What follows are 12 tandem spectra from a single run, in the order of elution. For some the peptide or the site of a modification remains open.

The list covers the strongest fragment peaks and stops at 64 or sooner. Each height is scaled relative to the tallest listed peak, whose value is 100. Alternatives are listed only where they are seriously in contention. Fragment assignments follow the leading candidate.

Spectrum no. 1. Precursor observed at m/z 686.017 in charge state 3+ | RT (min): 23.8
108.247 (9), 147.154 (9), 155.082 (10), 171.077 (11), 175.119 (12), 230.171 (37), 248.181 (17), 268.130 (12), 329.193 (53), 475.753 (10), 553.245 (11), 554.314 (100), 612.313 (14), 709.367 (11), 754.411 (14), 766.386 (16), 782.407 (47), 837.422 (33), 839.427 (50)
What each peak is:
m/z 554.314: b4
m/z 329.193: y3
m/z 839.427: b7
m/z 782.407: b6
m/z 230.171: tag ion
m/z 837.422: y9
m/z 766.386: y8
m/z 754.411: a6
m/z 612.313: y6
m/z 175.119: y1
m/z 268.130: internal PP(ox)G
m/z 171.077: internal P(ox)G
m/z 709.367: y7
m/z 553.245: internal PP(ox)GPMG
m/z 475.753: y10 2+
m/z 155.082: internal GP
Hits:
* (tmt)-GPP(ox)GPMGPP(ox)GLAGPPGEPGR: medium, 65%

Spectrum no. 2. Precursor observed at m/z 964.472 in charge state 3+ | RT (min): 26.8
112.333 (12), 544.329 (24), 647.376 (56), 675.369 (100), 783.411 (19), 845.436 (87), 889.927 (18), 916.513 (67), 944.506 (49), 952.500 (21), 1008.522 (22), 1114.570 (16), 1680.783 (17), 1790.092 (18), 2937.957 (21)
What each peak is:
m/z 675.369: b5
m/z 845.436: b7
m/z 916.513: a8
m/z 647.376: a5
m/z 944.506: b8
m/z 544.329: b4
m/z 1008.522: y12
m/z 783.411: y9
m/z 1680.783: y19
m/z 1114.570: b10
Hits:
* (tmt)-GLSGMP(ox)GVP(ox)GPP(ox)GTSGEQGPAGATGPAGPR: low, 40%

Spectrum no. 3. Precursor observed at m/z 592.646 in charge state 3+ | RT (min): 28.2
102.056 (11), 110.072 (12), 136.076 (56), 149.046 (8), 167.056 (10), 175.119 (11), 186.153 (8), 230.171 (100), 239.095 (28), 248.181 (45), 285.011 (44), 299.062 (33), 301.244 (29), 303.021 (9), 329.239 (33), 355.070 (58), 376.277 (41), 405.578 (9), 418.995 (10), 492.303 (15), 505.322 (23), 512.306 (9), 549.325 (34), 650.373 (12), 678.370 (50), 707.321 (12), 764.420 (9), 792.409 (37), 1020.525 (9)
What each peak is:
m/z 230.171: tag ion
m/z 136.076: immonium Y
m/z 678.370: b4
m/z 376.277: y1
m/z 792.409: b5
m/z 549.325: b3
m/z 329.239: b1
m/z 301.244: a1
m/z 505.322: y2
m/z 492.303: b2
m/z 650.373: a4
m/z 102.056: immonium E
m/z 764.420: a5
m/z 1020.525: b7
Hits:
* (tmt)-VYGENIDYSEK(tmt) picked at isotope +1: high, 99%
Modified residues: a TMT 6/10/11-plex tag on the N-terminus and a TMT 6/10/11-plex tag on K11
Order not shown by the fragments: I6-D7, Y8-S9

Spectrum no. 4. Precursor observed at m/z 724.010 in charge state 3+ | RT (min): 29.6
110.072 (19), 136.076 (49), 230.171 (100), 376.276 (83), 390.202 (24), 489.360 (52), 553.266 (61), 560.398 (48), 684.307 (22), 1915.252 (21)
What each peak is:
m/z 230.171: tag ion
m/z 376.276: y1
m/z 553.266: b2
m/z 489.360: y2
m/z 136.076: immonium Y
m/z 560.398: y3
m/z 390.202: b1
m/z 684.307: b3
Hits:
* (tmt)-C(cam)YMTC(cam)NDSGYQAIK(tmt) picked at isotope +1: fairly high, 90%
Modified residues: a TMT 6/10/11-plex tag on the N-terminus, carbamidomethylation on C1, carbamidomethylation on C5 and a TMT 6/10/11-plex tag on K14
Order not shown by the fragments: T4-Q11

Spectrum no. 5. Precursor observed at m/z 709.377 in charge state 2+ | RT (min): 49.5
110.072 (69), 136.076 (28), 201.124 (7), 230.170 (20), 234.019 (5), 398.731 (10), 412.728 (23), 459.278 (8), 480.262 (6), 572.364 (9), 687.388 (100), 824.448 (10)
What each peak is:
m/z 687.388: b4
m/z 110.072: immonium H
m/z 136.076: immonium Y
m/z 412.728: b5 2+
m/z 230.170: tag ion
m/z 824.448: b5
m/z 572.364: b3
m/z 459.278: b2
Hits:
* (tmt)-TQIDHYIDIA: medium, 70%

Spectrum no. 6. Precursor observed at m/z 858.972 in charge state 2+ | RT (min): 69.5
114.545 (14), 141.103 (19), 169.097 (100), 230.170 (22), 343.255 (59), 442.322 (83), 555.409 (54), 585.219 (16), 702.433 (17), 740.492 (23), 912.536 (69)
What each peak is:
m/z 169.097: internal PA
m/z 442.322: b2
m/z 912.536: b7
m/z 343.255: b1
m/z 555.409: b3
m/z 740.492: b5
m/z 230.170: tag ion
m/z 141.103: internal PA-CO
Hits:
* (tmt)-LVIGQDGIMSTPAVS: fairly high, 85%
Modified residues: a TMT 6/10/11-plex tag on the N-terminus
Order not shown by the fragments: G4-Q5, D6-G7, I8-S15

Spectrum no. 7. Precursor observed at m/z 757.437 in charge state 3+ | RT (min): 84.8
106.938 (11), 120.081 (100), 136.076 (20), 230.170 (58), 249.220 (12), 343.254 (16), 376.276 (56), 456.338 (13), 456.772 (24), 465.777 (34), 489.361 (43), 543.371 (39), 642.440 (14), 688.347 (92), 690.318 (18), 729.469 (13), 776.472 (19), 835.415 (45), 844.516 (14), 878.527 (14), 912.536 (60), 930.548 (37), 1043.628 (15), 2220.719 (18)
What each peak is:
m/z 912.536: b7-H2O
m/z 230.170: tag ion
m/z 376.276: y1
m/z 489.361: y2
m/z 543.371: b3
m/z 930.548: b7
m/z 136.076: immonium Y
m/z 776.472: y5
m/z 343.254: b1
m/z 1043.628: b8
m/z 642.440: b4
m/z 456.338: b2
m/z 729.469: b5
Hits:
* (tmt)-LISVSNSLYSVTGTEIK(tmt) picked at isotope +1: high, 99%
Modified residues: a TMT 6/10/11-plex tag on the N-terminus and a TMT 6/10/11-plex tag on K17
Order not shown by the fragments: N6-S7, Y9-T12, G13-E15

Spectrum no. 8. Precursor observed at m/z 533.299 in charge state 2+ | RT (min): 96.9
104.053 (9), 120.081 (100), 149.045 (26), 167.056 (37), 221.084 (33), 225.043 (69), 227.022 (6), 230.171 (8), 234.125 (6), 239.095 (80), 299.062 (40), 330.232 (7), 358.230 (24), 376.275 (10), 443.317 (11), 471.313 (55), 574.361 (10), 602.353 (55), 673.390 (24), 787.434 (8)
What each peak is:
m/z 120.081: immonium F
m/z 471.313: b3
m/z 602.353: b4
m/z 673.390: b5
m/z 358.230: b2
m/z 443.317: a3
m/z 574.361: a4
m/z 104.053: immonium M
m/z 230.171: tag ion
m/z 787.434: b6
m/z 330.232: a2
Hits:
* (tmt)-GALMANFL: high, 98%
Modified residues: a TMT 6/10/11-plex tag on the N-terminus
Order not shown by the fragments: G1-A2, F7-L8

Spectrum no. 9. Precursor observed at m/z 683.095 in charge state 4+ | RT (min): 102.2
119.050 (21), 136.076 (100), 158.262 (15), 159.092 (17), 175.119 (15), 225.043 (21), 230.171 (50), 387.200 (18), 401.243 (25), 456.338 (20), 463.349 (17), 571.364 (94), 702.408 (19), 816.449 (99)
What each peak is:
m/z 136.076: immonium Y
m/z 816.449: b5
m/z 571.364: b3
m/z 230.171: tag ion
m/z 401.243: y5 2+
m/z 456.338: b2
m/z 702.408: b4
m/z 387.200: y3
m/z 159.092: immonium W
m/z 175.119: y1
Hits:
* (tmt)-LLDMNYLSNYWGNDGK(tmt)PDR: fairly high, 90%
Modified residues: a TMT 6/10/11-plex tag on the N-terminus and a TMT 6/10/11-plex tag on K16
Order not shown by the fragments: L1-L2, Y6-D14, G15-K16, P17-D18

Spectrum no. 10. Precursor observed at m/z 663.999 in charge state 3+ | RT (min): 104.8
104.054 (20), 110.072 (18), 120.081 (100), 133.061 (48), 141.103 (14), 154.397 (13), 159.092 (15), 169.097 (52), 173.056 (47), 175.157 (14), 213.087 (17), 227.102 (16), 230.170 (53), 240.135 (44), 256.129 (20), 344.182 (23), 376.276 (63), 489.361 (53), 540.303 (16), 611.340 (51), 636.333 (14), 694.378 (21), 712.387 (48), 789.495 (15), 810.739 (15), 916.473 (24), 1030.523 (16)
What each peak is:
m/z 120.081: immonium F
m/z 230.170: tag ion
m/z 169.097: internal PA
m/z 611.340: b3
m/z 712.387: b4
m/z 133.061: y1
m/z 173.056: y2-NH3
m/z 240.135: internal PAA
m/z 916.473: b6
m/z 694.378: b4-H2O
m/z 256.129: internal SPA
m/z 104.054: immonium M
m/z 1030.523: b7
m/z 540.303: b2
m/z 141.103: internal PA-CO
Hits:
* (tmt)-YFATFGNLSSPAAIMGN: fairly high, 90%
Modified residues: a TMT 6/10/11-plex tag on the N-terminus
Order not shown by the fragments: Y1-F2, F5-G6, L8-G16

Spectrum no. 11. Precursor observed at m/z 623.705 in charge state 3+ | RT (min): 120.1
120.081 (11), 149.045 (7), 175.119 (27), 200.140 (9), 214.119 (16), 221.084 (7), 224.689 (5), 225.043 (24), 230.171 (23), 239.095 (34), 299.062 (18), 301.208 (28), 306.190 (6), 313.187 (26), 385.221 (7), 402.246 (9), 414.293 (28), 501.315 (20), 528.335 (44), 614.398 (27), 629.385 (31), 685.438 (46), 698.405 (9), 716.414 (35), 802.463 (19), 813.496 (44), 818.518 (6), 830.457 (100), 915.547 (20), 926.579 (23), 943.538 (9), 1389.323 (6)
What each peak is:
m/z 830.457: b6
m/z 685.438: y6
m/z 813.496: y7
m/z 528.335: b3
m/z 716.414: b5
m/z 629.385: b4
m/z 301.208: b1
m/z 414.293: b2
m/z 175.119: y1
m/z 614.398: y5
m/z 313.187: internal IQA
m/z 926.579: y8
m/z 230.171: tag ion
m/z 501.315: y4
m/z 915.547: a7
m/z 802.463: a6
m/z 214.119: internal VN
m/z 943.538: b7
m/z 402.246: y3
m/z 698.405: b5-H2O
m/z 385.221: y3-NH3
Hits:
* (tmt)-ALNTSNIIQAIVNLR: high, 99%
Modified residues: a TMT 6/10/11-plex tag on the N-terminus
Order not shown by the fragments: N13-L14

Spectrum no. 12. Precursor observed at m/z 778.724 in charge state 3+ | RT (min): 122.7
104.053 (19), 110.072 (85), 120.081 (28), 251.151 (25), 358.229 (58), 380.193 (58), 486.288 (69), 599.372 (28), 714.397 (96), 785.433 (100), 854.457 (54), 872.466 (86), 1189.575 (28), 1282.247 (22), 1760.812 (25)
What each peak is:
m/z 785.433: b5
m/z 714.397: b4
m/z 872.466: b6
m/z 110.072: immonium H
m/z 486.288: b2
m/z 380.193: internal LEH
m/z 358.229: b1
m/z 854.457: b6-H2O
m/z 599.372: b3
m/z 1189.575: b9
m/z 120.081: immonium F
m/z 251.151: internal HL
m/z 104.053: immonium M
Hits:
* (tmt)-QQLDASMADTFLEHLC(cam)LL: fairly high, 90%
Modified residues: a TMT 6/10/11-plex tag on the N-terminus and carbamidomethylation on C16
Order not shown by the fragments: M7-D9, T10-L18

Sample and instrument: Taxonomy: Danio rerio. Sample conditions: material: liver; time: 21 days exposure. Cleaved with trypsin. Acquired on Q Exactive.